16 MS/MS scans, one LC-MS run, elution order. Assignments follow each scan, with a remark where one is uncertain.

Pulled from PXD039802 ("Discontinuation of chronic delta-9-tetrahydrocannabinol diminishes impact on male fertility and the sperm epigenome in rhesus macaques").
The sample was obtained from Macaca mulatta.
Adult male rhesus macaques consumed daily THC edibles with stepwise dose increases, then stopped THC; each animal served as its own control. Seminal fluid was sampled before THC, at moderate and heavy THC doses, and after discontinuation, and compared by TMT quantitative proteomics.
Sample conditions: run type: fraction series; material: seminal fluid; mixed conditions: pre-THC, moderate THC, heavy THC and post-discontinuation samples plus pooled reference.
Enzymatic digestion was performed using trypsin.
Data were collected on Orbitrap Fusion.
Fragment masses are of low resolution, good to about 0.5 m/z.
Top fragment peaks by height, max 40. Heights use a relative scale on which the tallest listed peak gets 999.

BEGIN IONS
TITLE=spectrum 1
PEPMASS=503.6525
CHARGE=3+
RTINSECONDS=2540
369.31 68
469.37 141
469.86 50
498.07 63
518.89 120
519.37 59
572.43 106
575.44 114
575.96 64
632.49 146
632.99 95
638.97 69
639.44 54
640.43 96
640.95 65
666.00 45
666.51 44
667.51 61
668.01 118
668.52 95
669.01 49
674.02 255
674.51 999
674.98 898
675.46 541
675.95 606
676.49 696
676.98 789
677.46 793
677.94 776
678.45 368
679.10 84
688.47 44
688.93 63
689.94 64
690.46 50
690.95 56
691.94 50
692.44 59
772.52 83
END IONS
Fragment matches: 572.43 -> y(5) | 772.52 -> y(7) | 469.37 -> b(3)^2+ | 518.89 -> b(4)^2+ | 575.44 -> b(5)^2+ | 632.49 -> b(6)^2+ | 668.01 -> b(7)^2+
Candidates:
* [TMTpro]-K[TMTpro]AEVINAR (confidence 0.90)
Residues whose order the peaks leave open: A2-E3

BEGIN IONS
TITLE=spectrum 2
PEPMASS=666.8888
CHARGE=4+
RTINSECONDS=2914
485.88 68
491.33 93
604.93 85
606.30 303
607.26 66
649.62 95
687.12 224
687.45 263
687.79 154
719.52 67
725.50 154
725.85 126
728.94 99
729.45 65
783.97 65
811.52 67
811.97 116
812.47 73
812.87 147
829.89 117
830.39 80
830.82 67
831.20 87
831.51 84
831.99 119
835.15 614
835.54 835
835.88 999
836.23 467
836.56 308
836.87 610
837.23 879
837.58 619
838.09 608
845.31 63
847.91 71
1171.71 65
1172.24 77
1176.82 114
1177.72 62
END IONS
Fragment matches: 485.88 -> y(3)^2+ | 728.94 -> y(8)^2+ | 649.62 -> y(10)^3+ | 687.45 -> y(11)^3+ | 725.50 -> y(12)^3+ | 491.33 -> b(2) | 606.30 -> b(3) | 604.93 -> b(6)^2+ | 847.91 -> b(11)^2+ | 607.26 -> b(3) M+1
Candidates:
* [TMTpro]-ADDLGK[TMTpro]GGNEESK[TMTpro]K[TMTpro] (confidence 0.90)
Residues whose order the peaks leave open: A1-D2, G5-K6, G7-E11, S12-K14

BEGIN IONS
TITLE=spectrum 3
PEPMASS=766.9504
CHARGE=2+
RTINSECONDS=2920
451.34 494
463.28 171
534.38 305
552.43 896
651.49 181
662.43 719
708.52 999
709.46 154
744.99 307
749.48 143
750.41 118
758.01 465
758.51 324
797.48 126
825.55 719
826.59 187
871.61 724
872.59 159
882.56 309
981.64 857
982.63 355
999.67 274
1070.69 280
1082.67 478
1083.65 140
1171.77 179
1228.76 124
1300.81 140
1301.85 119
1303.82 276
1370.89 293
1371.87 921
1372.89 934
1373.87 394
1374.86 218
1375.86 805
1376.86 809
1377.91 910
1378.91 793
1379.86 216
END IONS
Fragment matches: 451.34 -> y(1) | 552.43 -> y(2) | 651.49 -> y(3) | 708.52 -> y(4) | 871.61 -> y(5) | 999.67 -> y(6) | 1070.69 -> y(7) | 1171.77 -> y(8) | 463.28 -> b(2) | 534.38 -> b(3) | 662.43 -> b(4) | 825.55 -> b(5) | 882.56 -> b(6) | 981.64 -> b(7) | 1082.67 -> b(8) | 797.48 -> a(5) | 758.01 -> prec-H2O^2+ | 709.46 -> y(4) M+1 | 826.59 -> b(5) M+1 | 872.59 -> y(5) M+1 | 982.63 -> b(7) M+1 | 1083.65 -> b(8) M+1
Candidates:
* [TMTpro]-GTAQYGVTK[TMTpro] (confidence 0.99)
Residues whose order the peaks leave open: none

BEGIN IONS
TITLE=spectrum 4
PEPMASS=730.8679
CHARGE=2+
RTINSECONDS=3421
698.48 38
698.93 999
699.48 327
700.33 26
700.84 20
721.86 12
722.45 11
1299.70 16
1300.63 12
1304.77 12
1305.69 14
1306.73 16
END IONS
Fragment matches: -
Candidates:
* [TMTpro]-M[Oxidation]QTFASNWR (confidence 0.60)

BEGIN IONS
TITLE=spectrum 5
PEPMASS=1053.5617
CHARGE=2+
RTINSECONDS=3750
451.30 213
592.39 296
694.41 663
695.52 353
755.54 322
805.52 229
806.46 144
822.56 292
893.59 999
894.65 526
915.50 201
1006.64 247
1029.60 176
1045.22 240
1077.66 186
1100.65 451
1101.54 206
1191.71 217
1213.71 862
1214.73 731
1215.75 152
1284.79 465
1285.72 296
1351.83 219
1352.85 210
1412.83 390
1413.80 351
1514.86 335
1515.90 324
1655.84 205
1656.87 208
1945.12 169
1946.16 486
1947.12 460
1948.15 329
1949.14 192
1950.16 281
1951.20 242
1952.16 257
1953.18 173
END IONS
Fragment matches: 451.30 -> y(1) | 694.41 -> y(4) | 822.56 -> y(5) | 893.59 -> y(6) | 1006.64 -> y(7) | 1077.66 -> y(8) | 1191.71 -> y(9) | 1351.83 -> y(10) | 1514.86 -> y(11) | 592.39 -> b(3) | 755.54 -> b(4) | 915.50 -> b(5) | 1029.60 -> b(6) | 1100.65 -> b(7) | 1213.71 -> b(8) | 1284.79 -> b(9) | 1412.83 -> b(10) | 1655.84 -> b(13) | 805.52 -> y(5)-NH3 | 695.52 -> y(4) M+1 | 806.46 -> y(5)-NH3 M+1 | 894.65 -> y(6) M+1 | 1101.54 -> b(7) M+1 | 1214.73 -> b(8) M+1 | 1285.72 -> b(9) M+1 | 1352.85 -> y(10) M+1 | 1413.80 -> b(10) M+1 | 1515.90 -> y(11) M+1 | 1656.87 -> b(13) M+1
Candidates:
* [TMTpro]-STVYC[Carbamidomethyl]NAIAQGGEK[TMTpro] (confidence 0.99)
Residues whose order the peaks leave open: S1-V3, G11-E13

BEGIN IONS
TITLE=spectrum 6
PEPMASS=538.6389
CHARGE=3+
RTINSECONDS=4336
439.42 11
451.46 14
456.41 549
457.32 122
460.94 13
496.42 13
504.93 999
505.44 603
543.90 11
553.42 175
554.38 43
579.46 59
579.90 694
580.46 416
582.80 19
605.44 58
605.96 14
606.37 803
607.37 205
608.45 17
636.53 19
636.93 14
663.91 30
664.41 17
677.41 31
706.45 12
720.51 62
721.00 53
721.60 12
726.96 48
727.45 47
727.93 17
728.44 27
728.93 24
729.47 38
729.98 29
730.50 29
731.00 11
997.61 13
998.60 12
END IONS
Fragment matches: 456.41 -> y(4) | 727.45 -> y(6) | 504.93 -> y(9)^2+ | 606.37 -> b(2) | 677.41 -> b(3) | 579.90 -> b(7)^2+ | 663.91 -> b(9)^2+ | 720.51 -> b(10)^2+ | 553.42 -> y(10)-H2O^2+ or y(5)-H2O | 457.32 -> y(4) M+1 | 607.37 -> b(2) M+1
Candidates:
* [TMTpro]-WDAPLRDPALR (confidence 0.99)
Residues whose order the peaks leave open: W1-D2, P4-L5, R6-D7, P8-A9

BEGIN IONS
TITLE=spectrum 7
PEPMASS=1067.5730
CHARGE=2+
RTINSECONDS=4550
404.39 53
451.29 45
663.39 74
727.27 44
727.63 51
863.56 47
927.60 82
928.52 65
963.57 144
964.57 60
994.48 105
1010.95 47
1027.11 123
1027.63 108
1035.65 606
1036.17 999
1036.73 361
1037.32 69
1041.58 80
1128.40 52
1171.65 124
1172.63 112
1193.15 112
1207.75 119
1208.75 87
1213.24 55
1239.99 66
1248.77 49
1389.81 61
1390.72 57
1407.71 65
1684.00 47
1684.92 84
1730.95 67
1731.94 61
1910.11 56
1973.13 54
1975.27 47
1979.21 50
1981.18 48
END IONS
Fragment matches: 451.29 -> y(1) | 727.63 -> y(3) | 927.60 -> y(5) | 1171.65 -> y(7) | 1730.95 -> y(12) | 404.39 -> b(1) | 963.57 -> b(6) | 1207.75 -> b(8) | 1407.71 -> b(10) | 1684.00 -> b(12) | 1389.81 -> b(10)-H2O | 964.57 -> b(6) M+1 | 1172.63 -> y(7) M+1 | 1208.75 -> b(8) M+1 | 1731.94 -> y(12) M+1
Candidates:
* [TMTpro]-VTTNQDMLSIM[Oxidation]EK[TMTpro] (confidence 0.90)
Residues whose order the peaks leave open: T2-D6, M7-L8, S9-I10, M11-E12

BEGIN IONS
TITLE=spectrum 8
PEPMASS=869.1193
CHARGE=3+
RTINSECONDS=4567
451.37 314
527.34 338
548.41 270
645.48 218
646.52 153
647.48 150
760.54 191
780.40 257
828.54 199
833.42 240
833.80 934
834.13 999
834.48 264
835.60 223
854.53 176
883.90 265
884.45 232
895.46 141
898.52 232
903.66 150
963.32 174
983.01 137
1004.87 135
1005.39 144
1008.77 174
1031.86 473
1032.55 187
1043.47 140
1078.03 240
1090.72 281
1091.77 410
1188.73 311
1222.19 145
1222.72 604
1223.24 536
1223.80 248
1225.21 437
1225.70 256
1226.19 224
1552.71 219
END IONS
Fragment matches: 451.37 -> y(1) | 883.90 -> y(2) | 983.01 -> y(3) | 854.53 -> y(9)^2+ | 898.52 -> b(4) | 1552.71 -> b(9) | 1078.03 -> b(12)^2+ | 527.34 -> y(8)^3+ or y(4)^2+
Candidates:
* [TMTpro]-WEYDESYC[Carbamidomethyl]DAVK[TMTpro]K[TMTpro] (confidence 0.90)
Residues whose order the peaks leave open: W1-D4, E5-D9

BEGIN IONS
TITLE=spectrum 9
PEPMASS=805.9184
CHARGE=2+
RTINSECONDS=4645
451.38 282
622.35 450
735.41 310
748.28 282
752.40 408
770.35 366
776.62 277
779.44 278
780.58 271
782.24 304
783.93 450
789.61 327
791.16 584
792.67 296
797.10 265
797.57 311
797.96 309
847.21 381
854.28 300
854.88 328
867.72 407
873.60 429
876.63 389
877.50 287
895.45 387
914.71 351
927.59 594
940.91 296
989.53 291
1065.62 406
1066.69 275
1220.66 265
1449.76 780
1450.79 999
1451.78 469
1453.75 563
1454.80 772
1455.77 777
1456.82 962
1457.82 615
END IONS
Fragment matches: 876.63 -> y(7) | 989.53 -> y(8) | 622.35 -> b(3) | 735.41 -> b(4) | 895.45 -> b(5) | 1065.62 -> b(7) | 797.10 -> prec-H2O^2+ | 1066.69 -> b(7) M+1
Candidates:
* [TMTpro]-STELC[Carbamidomethyl]GLWQGR (confidence 0.90)
Residues whose order the peaks leave open: S1-E3, G6-L7, W8-R11

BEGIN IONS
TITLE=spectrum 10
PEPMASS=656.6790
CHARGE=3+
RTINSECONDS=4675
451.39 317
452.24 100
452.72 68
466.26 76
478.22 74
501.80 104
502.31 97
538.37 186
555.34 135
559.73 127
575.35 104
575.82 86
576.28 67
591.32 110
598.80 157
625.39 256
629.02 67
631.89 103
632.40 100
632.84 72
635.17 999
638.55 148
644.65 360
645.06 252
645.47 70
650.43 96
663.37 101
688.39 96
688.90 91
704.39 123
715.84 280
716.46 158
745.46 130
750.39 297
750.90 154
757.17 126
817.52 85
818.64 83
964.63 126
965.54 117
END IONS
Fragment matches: 451.39 -> y(1) | 538.37 -> y(2) | 625.39 -> y(3) | 555.34 -> b(7)^2+ | 598.80 -> b(8)^2+ | 715.84 -> b(10)^2+ | 452.24 -> y(1) M+1
Candidates:
* [TMTpro]-VSSTEDWSFSSK[TMTpro] (confidence 0.90)
Residues whose order the peaks leave open: V1-W7

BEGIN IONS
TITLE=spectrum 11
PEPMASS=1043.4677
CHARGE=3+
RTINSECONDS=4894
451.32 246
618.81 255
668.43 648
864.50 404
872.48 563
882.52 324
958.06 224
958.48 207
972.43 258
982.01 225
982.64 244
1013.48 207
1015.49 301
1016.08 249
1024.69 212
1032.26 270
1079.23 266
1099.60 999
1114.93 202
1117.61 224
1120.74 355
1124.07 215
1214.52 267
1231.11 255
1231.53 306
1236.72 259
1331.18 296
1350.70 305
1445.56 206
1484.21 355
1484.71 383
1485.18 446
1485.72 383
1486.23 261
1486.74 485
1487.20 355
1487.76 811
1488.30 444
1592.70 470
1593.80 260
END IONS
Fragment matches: 451.32 -> y(1) | 668.43 -> y(3) | 882.52 -> y(5) | 1099.60 -> y(7) | 1236.72 -> y(8) | 618.81 -> y(8)^2+ | 1350.70 -> y(9) | 958.06 -> y(13)^2+ | 872.48 -> b(4) | 1214.52 -> b(7) | 1445.56 -> b(9) | 1592.70 -> b(10) | 1015.49 -> b(13)^2+ | 1124.07 -> b(15)^2+ | 1231.11 -> b(17)^2+ | 864.50 -> y(5)-H2O | 1013.48 -> y(14)-H2O^2+ | 1114.93 -> b(15)-H2O^2+ | 1593.80 -> b(10) M+1
Candidates:
* [TMTpro]-YC[Carbamidomethyl]EDVNEC[Carbamidomethyl]AFWNHGC[Carbamidomethyl]TLGC[Carbamidomethyl]K[TMTpro] (confidence 0.99)
Residues whose order the peaks leave open: Y1-D4, V5-E7, C8-A9, G14-C15, T16-L17, G18-C19

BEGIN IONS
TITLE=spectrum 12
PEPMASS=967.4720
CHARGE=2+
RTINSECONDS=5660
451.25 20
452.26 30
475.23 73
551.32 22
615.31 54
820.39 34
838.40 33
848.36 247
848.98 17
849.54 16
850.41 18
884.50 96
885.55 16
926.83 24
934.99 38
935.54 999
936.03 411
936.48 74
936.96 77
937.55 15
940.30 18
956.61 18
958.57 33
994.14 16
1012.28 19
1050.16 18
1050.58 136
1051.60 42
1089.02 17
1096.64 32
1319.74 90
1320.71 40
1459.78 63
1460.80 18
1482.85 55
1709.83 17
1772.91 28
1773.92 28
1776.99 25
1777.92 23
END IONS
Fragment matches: 475.23 -> y(3) | 838.40 -> y(6) | 1050.58 -> y(8) | 1319.74 -> y(11) | 1482.85 -> y(12) | 452.26 -> b(1) | 615.31 -> b(2) | 884.50 -> b(5) | 1096.64 -> b(7) | 1459.78 -> b(10) | 820.39 -> y(6)-H2O | 958.57 -> prec-H2O^2+ | 885.55 -> b(5) M+1 | 1051.60 -> y(8) M+1 | 1320.71 -> y(11) M+1 | 1460.80 -> b(10) M+1
Candidates:
* [TMTpro]-M[Oxidation]YPGDVITFDNWR (confidence 0.90)
Residues whose order the peaks leave open: P3-D5, V6-I7, T8-D10, N11-R13

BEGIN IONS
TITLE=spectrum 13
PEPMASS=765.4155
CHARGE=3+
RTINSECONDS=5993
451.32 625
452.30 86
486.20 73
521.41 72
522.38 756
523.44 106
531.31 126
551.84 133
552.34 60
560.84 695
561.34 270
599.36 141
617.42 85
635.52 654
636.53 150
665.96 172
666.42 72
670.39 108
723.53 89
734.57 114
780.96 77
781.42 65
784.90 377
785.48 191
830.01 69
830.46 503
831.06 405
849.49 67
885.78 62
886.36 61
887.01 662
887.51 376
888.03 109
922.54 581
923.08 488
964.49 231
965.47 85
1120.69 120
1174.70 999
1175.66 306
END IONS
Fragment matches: 451.32 -> y(1) | 522.38 -> y(2) | 635.52 -> y(3) | 734.57 -> y(4) | 1120.69 -> y(7) | 560.84 -> y(7)^2+ | 617.42 -> y(8)^2+ | 665.96 -> y(9)^2+ | 723.53 -> y(10)^2+ | 849.49 -> b(5) | 964.49 -> b(6) | 531.31 -> b(7)^2+ | 1174.70 -> b(8) | 780.96 -> b(11)^2+ | 830.46 -> b(12)^2+ | 887.01 -> b(13)^2+ | 922.54 -> b(14)^2+ | 551.84 -> y(7)-H2O^2+ | 452.30 -> y(1) M+1 | 523.44 -> y(2) M+1 | 965.47 -> b(6) M+1 | 1175.66 -> b(8) M+1
Candidates:
* [TMTpro]-GVDWSDPLPEC[Carbamidomethyl]VIAK[TMTpro] (confidence 0.99)
Residues whose order the peaks leave open: G1-S5, P9-C11

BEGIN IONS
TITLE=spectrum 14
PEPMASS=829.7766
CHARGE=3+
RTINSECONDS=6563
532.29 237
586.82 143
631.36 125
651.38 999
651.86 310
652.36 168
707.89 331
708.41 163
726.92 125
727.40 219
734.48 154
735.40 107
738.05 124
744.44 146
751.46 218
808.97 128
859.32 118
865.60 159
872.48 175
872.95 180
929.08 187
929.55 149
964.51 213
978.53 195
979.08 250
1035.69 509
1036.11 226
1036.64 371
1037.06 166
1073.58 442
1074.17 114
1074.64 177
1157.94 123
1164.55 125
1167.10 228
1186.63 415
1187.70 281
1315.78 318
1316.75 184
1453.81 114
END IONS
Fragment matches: 532.29 -> y(4) | 631.36 -> y(5) | 744.44 -> y(6) | 872.48 -> y(7) | 1073.58 -> y(9) | 1186.63 -> y(10) | 1315.78 -> y(11) | 726.92 -> y(12)^2+ | 734.48 -> b(4) | 865.60 -> b(5) | 964.51 -> b(6) | 1035.69 -> b(7) | 586.82 -> b(8)^2+ | 651.38 -> b(9)^2+ | 707.89 -> b(10)^2+ | 751.46 -> b(11)^2+ | 872.95 -> b(13)^2+ | 929.08 -> b(14)^2+ | 978.53 -> b(15)^2+ | 1036.11 -> b(16)^2+ | 1187.70 -> y(10) M+1 | 1316.75 -> y(11) M+1
Candidates:
* [TMTpro]-SLQTMVAHELSNQLVDLER (confidence 0.99)
Residues whose order the peaks leave open: S1-T4, L17-R19

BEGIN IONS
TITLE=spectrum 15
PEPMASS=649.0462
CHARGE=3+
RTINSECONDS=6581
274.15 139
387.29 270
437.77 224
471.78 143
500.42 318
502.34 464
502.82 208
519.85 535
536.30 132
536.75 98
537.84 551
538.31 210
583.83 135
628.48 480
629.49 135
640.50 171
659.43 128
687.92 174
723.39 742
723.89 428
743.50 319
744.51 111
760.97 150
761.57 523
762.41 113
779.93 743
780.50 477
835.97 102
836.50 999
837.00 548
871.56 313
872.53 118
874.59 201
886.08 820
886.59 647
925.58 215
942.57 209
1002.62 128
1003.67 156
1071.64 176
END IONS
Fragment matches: 274.15 -> y(2) | 387.29 -> y(3) | 500.42 -> y(4) | 628.48 -> y(6) | 743.50 -> y(7) | 871.56 -> y(8) | 942.57 -> y(9) | 471.78 -> y(9)^2+ | 1071.64 -> y(10) | 536.30 -> y(10)^2+ | 761.57 -> b(4) | 874.59 -> b(5) | 1003.67 -> b(6) | 537.84 -> b(7)^2+ | 659.43 -> b(9)^2+ | 687.92 -> b(10)^2+ | 723.39 -> b(11)^2+ | 779.93 -> b(12)^2+ | 836.50 -> b(13)^2+ | 886.08 -> b(14)^2+ | 925.58 -> y(9)-NH3 | 640.50 -> y(12)-H2O^2+ | 629.49 -> y(6) M+1 | 744.51 -> y(7) M+1 | 762.41 -> b(4) M+1 | 872.53 -> y(8) M+1
Candidates:
* [TMTpro]-LTELLEAQDGALLVR (confidence 0.99)
Residues whose order the peaks leave open: L1-L4

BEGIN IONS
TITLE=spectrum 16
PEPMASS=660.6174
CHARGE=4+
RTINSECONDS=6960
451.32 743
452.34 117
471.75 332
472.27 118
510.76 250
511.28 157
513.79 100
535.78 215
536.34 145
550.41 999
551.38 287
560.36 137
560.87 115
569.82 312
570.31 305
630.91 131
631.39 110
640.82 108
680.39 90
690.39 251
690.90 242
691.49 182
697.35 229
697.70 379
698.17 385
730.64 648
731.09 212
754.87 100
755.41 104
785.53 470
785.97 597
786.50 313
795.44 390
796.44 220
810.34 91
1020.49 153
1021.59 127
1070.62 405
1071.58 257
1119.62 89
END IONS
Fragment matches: 451.32 -> y(1) | 550.41 -> y(2) | 630.91 -> y(8)^2+ | 680.39 -> y(9)^2+ | 785.53 -> y(11)^2+ | 795.44 -> b(4) | 1070.62 -> b(6) | 640.82 -> b(8)^2+ | 690.39 -> b(9)^2+ | 754.87 -> b(10)^2+ | 452.34 -> y(1) M+1 | 796.44 -> b(4) M+1 | 1071.58 -> b(6) M+1
Candidates:
* [TMTpro]-VFDEFQPLVEEPQNLVK[TMTpro] (confidence 0.90)
Residues whose order the peaks leave open: V1-E4, F5-Q6, P7-L8, E11-L15